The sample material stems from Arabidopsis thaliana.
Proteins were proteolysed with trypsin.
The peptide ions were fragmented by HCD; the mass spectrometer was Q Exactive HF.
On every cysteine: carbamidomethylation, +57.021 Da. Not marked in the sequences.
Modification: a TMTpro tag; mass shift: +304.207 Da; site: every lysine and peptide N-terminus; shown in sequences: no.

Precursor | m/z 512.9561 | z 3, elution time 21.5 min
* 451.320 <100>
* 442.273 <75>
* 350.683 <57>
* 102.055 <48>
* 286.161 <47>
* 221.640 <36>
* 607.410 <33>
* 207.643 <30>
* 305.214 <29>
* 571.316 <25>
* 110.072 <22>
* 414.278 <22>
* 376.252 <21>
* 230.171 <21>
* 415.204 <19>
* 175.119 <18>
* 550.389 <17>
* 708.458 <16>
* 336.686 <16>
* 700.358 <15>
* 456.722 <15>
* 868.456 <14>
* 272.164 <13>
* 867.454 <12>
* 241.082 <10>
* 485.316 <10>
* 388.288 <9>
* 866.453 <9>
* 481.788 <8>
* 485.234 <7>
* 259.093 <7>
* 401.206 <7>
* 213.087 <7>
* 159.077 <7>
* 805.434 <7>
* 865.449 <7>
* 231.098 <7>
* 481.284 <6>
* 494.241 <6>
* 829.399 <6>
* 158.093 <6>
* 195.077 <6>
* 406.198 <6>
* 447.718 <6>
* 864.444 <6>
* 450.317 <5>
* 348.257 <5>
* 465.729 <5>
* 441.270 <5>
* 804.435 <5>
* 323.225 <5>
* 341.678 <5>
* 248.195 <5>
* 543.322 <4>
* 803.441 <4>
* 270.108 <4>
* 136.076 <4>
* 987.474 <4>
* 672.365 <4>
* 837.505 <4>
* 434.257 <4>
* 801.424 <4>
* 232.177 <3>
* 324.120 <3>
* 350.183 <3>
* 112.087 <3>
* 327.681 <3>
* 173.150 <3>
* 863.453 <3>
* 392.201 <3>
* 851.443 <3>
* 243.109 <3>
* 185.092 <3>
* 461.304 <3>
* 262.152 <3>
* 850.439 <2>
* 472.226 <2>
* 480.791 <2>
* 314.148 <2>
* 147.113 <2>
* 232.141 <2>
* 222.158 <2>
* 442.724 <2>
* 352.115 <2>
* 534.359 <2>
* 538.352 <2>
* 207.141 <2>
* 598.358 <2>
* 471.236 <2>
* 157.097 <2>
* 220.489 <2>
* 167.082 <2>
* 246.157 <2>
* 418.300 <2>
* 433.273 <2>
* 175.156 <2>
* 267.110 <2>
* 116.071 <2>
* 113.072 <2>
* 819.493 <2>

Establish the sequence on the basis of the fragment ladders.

A precursor at m/z 512.9561 with charge 3+ means a neutral mass of 1535.846 Da.

y ladder, read from the C-terminal end, beginning with water plus a proton (19.018):
y1 451.320: +432.302 = K(+304.21)
y2 550.389: +99.069 = V
y3 607.410: +57.021 = G
y4 708.458: +101.048 = T
y5 837.505: +129.047 = E
Going from the last y ion to the whole peptide (MH+): 699.35 = a gap (residues unknown)

Stepping through the b ions from the N-terminus, beginning from a proton (1.007):
b1 442.273: +441.266 = H with the terminal +304.21
b2 571.316: +129.043 = E
b3 700.358: +129.042 = E
b4 829.399: +129.041 = E
b6 987.474: +158.075 = maybe A + S, or G + T; order not shown
From the final b ion to the full peptide (MH+, water subtracted): 531.37 = maybe K(+304.21) + V; order not shown

Calculated mass 1535.844 Da; matched peptide HEEETGVK.

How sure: high, 99%
Marked peaks: [(102.055, "E immonium"), (110.072, "H immonium"), (157.097, "int GV"), (159.077, "int TG"), (213.087, "int ET-18"), (221.640, "b1^2"), (231.098, "int ET"), (241.082, "int EE-18"), (259.093, "int EE"), (286.161, "b2^2"), (305.214, "tag ion"), (341.678, "b3-18^2"), (350.683, "b3^2"), (406.198, "b4-18^2"), (414.278, "a1"), (415.204, "b4^2"), (442.273, "b1"), (451.320, "y1"), (456.722, "b5-18^2"), (465.729, "b5^2"), (485.234, "b6-18^2"), (494.241, "b6^2"), (543.322, "a2"), (550.389, "y2"), (571.316, "b2"), (607.410, "y3"), (672.365, "a3"), (700.358, "b3"), (708.458, "y4"), (819.493, "y5-18"), (829.399, "b4"), (837.505, "y5"), (987.474, "b6")]